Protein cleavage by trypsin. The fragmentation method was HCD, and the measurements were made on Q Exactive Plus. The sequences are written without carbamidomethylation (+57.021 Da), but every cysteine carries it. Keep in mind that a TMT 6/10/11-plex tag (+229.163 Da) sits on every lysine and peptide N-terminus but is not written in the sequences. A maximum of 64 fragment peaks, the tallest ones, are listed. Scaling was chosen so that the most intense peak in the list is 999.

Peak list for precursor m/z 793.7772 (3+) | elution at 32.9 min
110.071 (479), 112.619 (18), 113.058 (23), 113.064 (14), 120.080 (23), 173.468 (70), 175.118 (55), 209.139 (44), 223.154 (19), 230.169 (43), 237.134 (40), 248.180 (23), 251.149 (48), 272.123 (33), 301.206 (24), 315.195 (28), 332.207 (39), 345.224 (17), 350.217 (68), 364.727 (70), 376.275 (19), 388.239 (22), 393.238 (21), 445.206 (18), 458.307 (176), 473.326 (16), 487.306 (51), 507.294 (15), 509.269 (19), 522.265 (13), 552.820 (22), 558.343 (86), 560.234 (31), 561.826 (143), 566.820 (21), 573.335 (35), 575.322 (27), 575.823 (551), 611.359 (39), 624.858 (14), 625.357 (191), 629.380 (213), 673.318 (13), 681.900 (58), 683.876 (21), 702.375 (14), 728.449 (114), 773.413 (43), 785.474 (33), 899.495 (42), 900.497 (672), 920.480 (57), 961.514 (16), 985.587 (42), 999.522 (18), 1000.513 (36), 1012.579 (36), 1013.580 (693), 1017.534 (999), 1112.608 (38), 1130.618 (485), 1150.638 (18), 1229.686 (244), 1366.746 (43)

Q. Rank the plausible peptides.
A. ASVAAVGDLHVLPFAEDLGLR
Confidence: 99%

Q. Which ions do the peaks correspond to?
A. 1017.534 [y_9] | 1013.580 [b_9] | 900.497 [b_8] | 575.823 [b_10^2] | 1130.618 [y_10] | 110.071 [Imm-H] | 1229.686 [y_11] | 629.380 [b_5] | 625.357 [b_11^2] | 458.307 [y_4] | 728.449 [b_6] | 558.343 [b_4] | 350.217 [LHV internal] | 681.900 [b_12^2] | 920.480 [y_8] | 175.118 [y_1] | 487.306 [b_3] | 251.149 [LH internal] | 209.139 [HV-CO internal] | 773.413 [y_7] | 1366.746 [y_12] | 230.169 [tag ion] | 985.587 [a_9] | 237.134 [HV internal] | 1112.608 [y_10-H2O] | 1000.513 [y_9-NH3] | 573.335 [y_5] | 785.474 [b_7] | 272.123 [VGD internal] | 560.234 [PFAED internal] | 301.206 [b_1] | 120.080 [Imm-F] | 388.239 [b_2] | 683.876 [y_12^2] | 566.820 [b_10-H2O^2] | 509.269 [y_9^2] | 223.154 [LH-CO internal] | 999.522 [y_9-H2O] | 445.206 [PFAE internal] | 1150.638 [b_10] | 345.224 [y_3] | 961.514 [b_17^2] | 702.375 [y_6] | 673.318 [PFAEDL internal]

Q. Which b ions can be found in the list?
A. b1, b2, b3, b4, b5, b6, b7, b8, b9, b10, b11, b12 and b17.

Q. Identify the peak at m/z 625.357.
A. The identity of the m/z 625.357 peak is b_11^2: the first 11 residues (ASVAAVGDLHV), charge 2+.

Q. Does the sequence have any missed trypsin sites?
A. Missed sites: 0.

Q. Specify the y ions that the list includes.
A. y1, y3, y4, y5, y6, y7, y8, y9, y10, y11 and y12.